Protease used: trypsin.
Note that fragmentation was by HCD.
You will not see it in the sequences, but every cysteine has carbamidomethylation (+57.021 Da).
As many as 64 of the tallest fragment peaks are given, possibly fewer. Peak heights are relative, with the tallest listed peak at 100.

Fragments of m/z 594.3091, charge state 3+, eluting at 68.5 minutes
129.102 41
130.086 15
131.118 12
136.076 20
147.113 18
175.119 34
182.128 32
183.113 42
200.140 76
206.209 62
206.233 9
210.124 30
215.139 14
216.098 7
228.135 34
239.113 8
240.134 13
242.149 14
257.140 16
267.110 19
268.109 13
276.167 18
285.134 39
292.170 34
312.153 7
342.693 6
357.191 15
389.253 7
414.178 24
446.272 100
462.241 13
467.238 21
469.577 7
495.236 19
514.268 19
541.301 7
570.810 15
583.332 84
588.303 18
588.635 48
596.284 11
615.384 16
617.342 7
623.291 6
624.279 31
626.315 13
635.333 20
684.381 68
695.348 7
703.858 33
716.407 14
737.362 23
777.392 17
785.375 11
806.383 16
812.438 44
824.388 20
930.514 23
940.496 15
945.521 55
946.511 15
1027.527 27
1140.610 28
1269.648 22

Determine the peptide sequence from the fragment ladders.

Charge 3+ and m/z 594.3091 put the neutral mass of the precursor at 1779.905 Da.

y series, C-terminal end first, starting from the mass of water plus a proton (19.018):
y1 175.119: +156.101 = R
y2 276.167: +101.048 = T
y3 389.253: +113.086 = L/I
y4 446.272: +57.019 = G
y5 583.332: +137.060 = H
y6 684.381: +101.049 = T
y7 812.438: +128.057 = Q
y8 940.496: +128.058 = Q
y9 1027.527: +87.031 = S
y10 1140.610: +113.083 = L/I
y11 1269.648: +129.038 = E
Going from the last y ion to the whole peptide (MH+): 511.26 = a gap that this step does not resolve

Reading, N- to C-terminus: [gap 511.26]ELSQQTHGLTR (unresolved stretches are given as masses). Leu and Ile weigh the same, so both are written L.

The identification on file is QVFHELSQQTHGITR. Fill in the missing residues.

511.26 = QVFH (calculated 511.254)
Calculated mass 1779.902 Da; observed 1779.905 Da.

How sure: 99%
Peak assignments:
y1	175.119
a2	200.140
b2-H2O	210.124
int IT	215.139
int SQ	216.098
b2	228.135
int TH	239.113
int FH-CO	257.140
int HE	267.110
y2	276.167
int FH	285.134
y5^2	292.170
b5-H2O^2	312.153
y6^2	342.693
b3-H2O	357.191
y3	389.253
int FHE	414.178
y4	446.272
y8-NH3^2	462.241
y12^3	469.577
b4-NH3	495.236
y9^2	514.268
y10^2	570.810
y5	583.332
precursor-H2O^3	588.303
precursor-NH3^3	588.635
b5-H2O	623.291
b5-NH3	624.279
y11^2	635.333
y6	684.381
y12-NH3^2	695.348
y12^2	703.858
b6-NH3	737.362
y13^2	777.392
y7	812.438
b7-NH3	824.388
y8	940.496
y9	1027.527
y10	1140.610
y11	1269.648